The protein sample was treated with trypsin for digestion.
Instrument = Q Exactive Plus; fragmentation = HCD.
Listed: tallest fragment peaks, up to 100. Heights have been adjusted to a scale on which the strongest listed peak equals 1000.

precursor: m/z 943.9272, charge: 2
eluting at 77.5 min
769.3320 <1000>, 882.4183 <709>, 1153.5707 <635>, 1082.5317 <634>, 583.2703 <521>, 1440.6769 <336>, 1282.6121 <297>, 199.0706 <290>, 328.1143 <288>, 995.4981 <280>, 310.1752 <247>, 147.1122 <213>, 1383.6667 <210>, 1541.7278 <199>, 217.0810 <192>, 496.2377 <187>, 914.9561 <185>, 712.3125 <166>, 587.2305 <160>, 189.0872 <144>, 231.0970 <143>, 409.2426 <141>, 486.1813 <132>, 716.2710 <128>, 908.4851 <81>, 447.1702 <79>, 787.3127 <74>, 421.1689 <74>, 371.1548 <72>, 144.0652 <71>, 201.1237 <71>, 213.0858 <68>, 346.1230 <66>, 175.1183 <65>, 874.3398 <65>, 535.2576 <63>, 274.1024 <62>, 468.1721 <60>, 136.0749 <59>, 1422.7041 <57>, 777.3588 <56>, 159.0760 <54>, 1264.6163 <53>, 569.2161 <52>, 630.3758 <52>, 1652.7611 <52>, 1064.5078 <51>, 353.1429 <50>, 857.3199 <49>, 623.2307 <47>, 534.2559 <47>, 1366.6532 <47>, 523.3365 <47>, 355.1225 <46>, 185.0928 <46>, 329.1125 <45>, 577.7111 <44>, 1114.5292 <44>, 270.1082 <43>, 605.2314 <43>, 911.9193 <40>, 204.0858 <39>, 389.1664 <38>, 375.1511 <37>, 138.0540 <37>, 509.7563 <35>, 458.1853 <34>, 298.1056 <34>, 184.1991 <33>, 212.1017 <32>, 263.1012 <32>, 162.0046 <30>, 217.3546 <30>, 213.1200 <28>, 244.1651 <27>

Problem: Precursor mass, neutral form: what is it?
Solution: First m/z − 1.00728, then × 2: 1885.840 Da.

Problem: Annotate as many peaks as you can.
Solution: y1 +K = 147.1122, y2 +Y = 310.1752, y4 +GE = 496.2377, y5 +S = 583.2703, y6 +E = 712.3125, y7 +G = 769.3320, y8 +L = 882.4183, y9 +I = 995.4981, y10 +S = 1082.5317, y11 +A = 1153.5707, y12 +E = 1282.6121, y13 +T = 1383.6667, y14 +G = 1440.6769, y15 +T = 1541.7278, b2 +DT = 217.0810, b3 +E = 346.1230, b4 +T = 447.1702, y16-H2O = 1652.7611, b2-H2O = 199.0706, b3-H2O = 328.1143, b5-H2O = 486.1813, b6-H2O = 587.2305, b7-H2O = 716.2710, b8-H2O = 787.3127, b9-H2O = 874.3398, a2 = 189.0872, TG internal = 159.0760, SI internal = 201.1237, TE-H2O internal = 213.0858, TE internal = 231.0970, GES internal = 274.1024, TETG internal = 389.1664, immonium Y = 136.0749

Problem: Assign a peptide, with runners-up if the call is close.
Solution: {"DTETGTEASILGESGEYK": "99%"}

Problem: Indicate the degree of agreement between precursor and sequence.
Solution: The error is -1.6 ppm relative to the theoretical m/z of 943.9287.

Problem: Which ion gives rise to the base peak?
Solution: The peak at m/z 769.3320 is assigned to y7, which represents the last 7 residues (GESGEYK), charge 1+.